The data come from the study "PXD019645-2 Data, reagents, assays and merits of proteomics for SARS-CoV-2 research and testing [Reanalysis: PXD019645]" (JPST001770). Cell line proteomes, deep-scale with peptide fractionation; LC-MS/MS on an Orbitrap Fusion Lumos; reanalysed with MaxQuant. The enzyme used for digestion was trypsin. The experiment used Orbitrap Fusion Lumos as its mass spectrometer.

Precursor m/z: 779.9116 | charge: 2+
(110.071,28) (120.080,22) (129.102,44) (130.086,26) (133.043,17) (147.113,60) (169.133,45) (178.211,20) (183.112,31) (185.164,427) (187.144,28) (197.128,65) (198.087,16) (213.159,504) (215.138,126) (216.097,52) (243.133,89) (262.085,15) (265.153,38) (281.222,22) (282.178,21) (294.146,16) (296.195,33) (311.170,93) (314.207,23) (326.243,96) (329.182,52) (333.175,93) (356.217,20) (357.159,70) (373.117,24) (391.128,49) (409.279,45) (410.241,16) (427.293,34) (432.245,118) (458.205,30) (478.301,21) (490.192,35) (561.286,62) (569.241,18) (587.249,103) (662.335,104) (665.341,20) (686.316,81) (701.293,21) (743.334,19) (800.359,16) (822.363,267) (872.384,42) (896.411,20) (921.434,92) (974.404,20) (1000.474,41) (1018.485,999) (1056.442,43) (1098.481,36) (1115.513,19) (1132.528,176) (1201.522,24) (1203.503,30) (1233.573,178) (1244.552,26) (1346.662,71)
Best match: IVLTNPVC[Carbamidomethyl]TEVGEK
Estimated confidence: 0.99
Modifications: carbamidomethylation on C8
Molecular formula: C67H115N17O23S
Precursor error: +0.9 ppm
Share of listed intensity explained: 87%
Bonds covered: 11 of 13
Observed mass: 1557.809 Da
Assignments:
(110.071,28)[?] (120.080,22)[?] (129.102,44)[y1-H2O] (130.086,26)[y1-NH3] (133.043,17)[immonium C(cam)] (147.113,60)[y1] (169.133,45)[internal PV-CO] (178.211,20)[?] (183.112,31)[?] (185.164,427)[a2] (187.144,28)[internal LT-CO] (197.128,65)[internal PV] (198.087,16)[internal TN-H2O] (213.159,504)[b2] (215.138,126)[internal LT] (216.097,52)[internal TN] (243.133,89)[?] (262.085,15)[internal C[Carbamidomethyl]T] (265.153,38)[?] (281.222,22)[?] (282.178,21)[?] (294.146,16)[?] (296.195,33)[internal VLT-H2O] (311.170,93)[internal NPV] (314.207,23)[internal VLT] (326.243,96)[b3] (329.182,52)[internal LTN] (333.175,93)[y3] (356.217,20)[?] (357.159,70)[internal PVC[Carbamidomethyl]] (373.117,24)[internal C[Carbamidomethyl]TE-H2O] (391.128,49)[internal C[Carbamidomethyl]TE] (409.279,45)[b4-H2O] (410.241,16)[?] (427.293,34)[b4] (432.245,118)[y4] (458.205,30)[internal PVC[Carbamidomethyl]T] (478.301,21)[?] (490.192,35)[internal VC[Carbamidomethyl]TE] (561.286,62)[y5] (569.241,18)[?] (587.249,103)[internal PVC[Carbamidomethyl]TE] (662.335,104)[y6] (665.341,20)[?] (686.316,81)[internal PVC[Carbamidomethyl]TEV] (701.293,21)[?] (743.334,19)[?] (800.359,16)[?] (822.363,267)[y7] (872.384,42)[?] (896.411,20)[?] (921.434,92)[y8] (974.404,20)[?] (1000.474,41)[y9-H2O] (1018.485,999)[y9] (1056.442,43)[?] (1098.481,36)[?] (1115.513,19)[y10-NH3] (1132.528,176)[y10] (1201.522,24)[?] (1203.503,30)[?] (1233.573,178)[y11] (1244.552,26)[?] (1346.662,71)[y12]